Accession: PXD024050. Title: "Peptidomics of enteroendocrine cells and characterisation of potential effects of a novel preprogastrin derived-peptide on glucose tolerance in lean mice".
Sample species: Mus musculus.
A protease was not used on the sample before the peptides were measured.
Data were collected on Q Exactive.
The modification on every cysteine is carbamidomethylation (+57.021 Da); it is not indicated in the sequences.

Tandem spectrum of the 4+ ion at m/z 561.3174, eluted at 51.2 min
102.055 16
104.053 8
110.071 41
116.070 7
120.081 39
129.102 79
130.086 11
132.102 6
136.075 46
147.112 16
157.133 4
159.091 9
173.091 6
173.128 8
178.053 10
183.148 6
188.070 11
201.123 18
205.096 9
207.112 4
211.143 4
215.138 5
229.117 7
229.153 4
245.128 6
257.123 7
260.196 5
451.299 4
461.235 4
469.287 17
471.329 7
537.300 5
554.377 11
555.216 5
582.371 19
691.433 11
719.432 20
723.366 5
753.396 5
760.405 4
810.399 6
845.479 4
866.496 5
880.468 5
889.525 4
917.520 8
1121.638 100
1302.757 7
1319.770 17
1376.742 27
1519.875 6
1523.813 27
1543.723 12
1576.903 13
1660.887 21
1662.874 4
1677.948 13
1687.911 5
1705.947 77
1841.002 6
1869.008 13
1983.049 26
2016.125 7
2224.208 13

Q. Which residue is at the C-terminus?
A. Lysine, K.

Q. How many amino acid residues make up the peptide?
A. 19 residues long.

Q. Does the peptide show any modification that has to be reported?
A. No.

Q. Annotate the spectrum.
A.
- y1-H2O, 129.102
- b15, 1705.947
- immonium Y, 136.075
- immonium H, 110.071
- immonium F, 120.081
- y12, 1376.742
- y13, 1523.813
- b17, 1983.049
- y14, 1660.887
- b6, 719.432
- b5, 582.371
- internal-LS, 201.123
- b4, 469.287
- b11, 1319.770
- immonium E, 102.055
- y1, 147.112
- b14, 1576.903
- b16, 1869.008
- a15, 1677.948
- y1-NH3, 130.086
- a5, 554.377
- a6, 691.433
- internal-LS-CO, 173.128
- y7, 810.399
- internal-FP, 245.128
- a16, 1841.002
- b13, 1519.875
- b7, 866.496
- y2, 260.196
- y6, 723.366
- y4, 537.300

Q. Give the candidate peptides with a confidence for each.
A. RLAQIHFPRLSISGEYNLK
Certainty: 0.99
Runners-up: none

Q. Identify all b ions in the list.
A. b4, b5, b6, b7, b11, b13, b14, b15, b16 and b17.